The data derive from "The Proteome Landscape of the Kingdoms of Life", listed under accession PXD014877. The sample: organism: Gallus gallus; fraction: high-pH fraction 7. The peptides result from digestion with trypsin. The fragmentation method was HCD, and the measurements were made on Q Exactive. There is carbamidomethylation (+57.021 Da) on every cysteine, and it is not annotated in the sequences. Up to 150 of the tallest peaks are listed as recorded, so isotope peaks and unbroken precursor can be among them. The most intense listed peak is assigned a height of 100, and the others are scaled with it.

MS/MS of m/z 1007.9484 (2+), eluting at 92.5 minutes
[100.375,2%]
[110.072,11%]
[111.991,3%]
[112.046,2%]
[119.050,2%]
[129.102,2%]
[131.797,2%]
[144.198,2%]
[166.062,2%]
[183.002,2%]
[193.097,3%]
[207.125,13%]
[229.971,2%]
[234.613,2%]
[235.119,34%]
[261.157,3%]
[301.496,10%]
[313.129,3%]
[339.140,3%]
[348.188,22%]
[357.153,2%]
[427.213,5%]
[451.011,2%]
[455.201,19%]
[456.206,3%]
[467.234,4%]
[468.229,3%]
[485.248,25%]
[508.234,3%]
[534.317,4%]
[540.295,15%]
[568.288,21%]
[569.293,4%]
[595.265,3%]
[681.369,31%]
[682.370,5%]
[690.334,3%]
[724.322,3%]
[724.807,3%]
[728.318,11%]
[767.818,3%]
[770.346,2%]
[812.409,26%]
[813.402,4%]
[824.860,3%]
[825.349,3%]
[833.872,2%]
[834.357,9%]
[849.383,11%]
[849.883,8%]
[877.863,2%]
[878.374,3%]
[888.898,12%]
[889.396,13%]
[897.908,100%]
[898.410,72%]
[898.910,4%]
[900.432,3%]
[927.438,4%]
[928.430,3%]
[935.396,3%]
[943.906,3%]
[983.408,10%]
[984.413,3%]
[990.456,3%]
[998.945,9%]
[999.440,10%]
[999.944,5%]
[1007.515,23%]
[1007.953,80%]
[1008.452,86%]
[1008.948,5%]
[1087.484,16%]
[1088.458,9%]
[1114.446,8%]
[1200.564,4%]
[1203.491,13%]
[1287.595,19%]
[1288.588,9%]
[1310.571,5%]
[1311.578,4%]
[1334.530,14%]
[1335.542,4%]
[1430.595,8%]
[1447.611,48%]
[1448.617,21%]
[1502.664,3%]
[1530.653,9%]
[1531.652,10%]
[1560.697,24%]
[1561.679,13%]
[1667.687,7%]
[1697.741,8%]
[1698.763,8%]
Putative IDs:
* GYPHLCSICDMPVHSNK	0.99
Formula: C85H131N25O26S3
Calculated mass: 2013.8859 Da
Error: -1.8 ppm
Bond coverage: 13 of 16
Precursor neutral mass: 2013.882 Da
Order not fixed by the main ion series: G1-Y2, P12-V13, N16-K17
Fragment annotation: 110.07 [imm(H)]; 129.10 [y1-H2O]; 193.10 [a2]; 207.13 [int. PH-CO]; 235.12 [int. PH]; 261.16 [y2]; 339.14 [int. HSN]; 348.19 [y3]; 455.20 [b4]; 456.21 [b4 M+1]; 467.23 [y4-H2O]; 468.23 [y4-NH3]; 485.25 [y4]; 508.23 [int. PHLC]; 540.30 [a5]; 568.29 [b5]; 569.29 [b5 M+1]; 595.27 [int. PHLCS]; 681.37 [y6]; 682.37 [y6 M+1]; 724.32 [y12²⁺]; 728.32 [b6]; 812.41 [y7]; 825.35 [b14-H2O²⁺]; 834.36 [b14²⁺]; 849.38 [y14²⁺]; 849.88 [y14²⁺ M+1]; 877.86 [b15²⁺]; 888.90 [y15-H2O²⁺]; 889.40 [y15-H2O²⁺ M+1]; 897.91 [y15²⁺]; 898.41 [y15²⁺ M+1]; 898.91 [y15²⁺ M+2]; 927.44 [y8]; 928.43 [b8]; 998.95 [prec-H2O²⁺]; 999.44 [prec-H2O²⁺ M+1]; 999.94 [prec-H2O²⁺ M+2]; 1007.95 [prec²⁺]; 1008.45 [prec²⁺ M+1]; 1008.95 [prec²⁺ M+2]; 1087.48 [y9]; 1088.46 [b9]; 1200.56 [y10]; 1203.49 [b10]; 1287.60 [y11]; 1288.59 [y11 M+1]; 1334.53 [b11]; 1335.54 [b11 M+1]; 1430.60 [y12-NH3]; 1447.61 [y12]; 1448.62 [y12 M+1]; 1502.66 [a13]; 1530.65 [b13]; 1531.65 [b13 M+1]; 1560.70 [y13]; 1667.69 [b14]; 1697.74 [y14]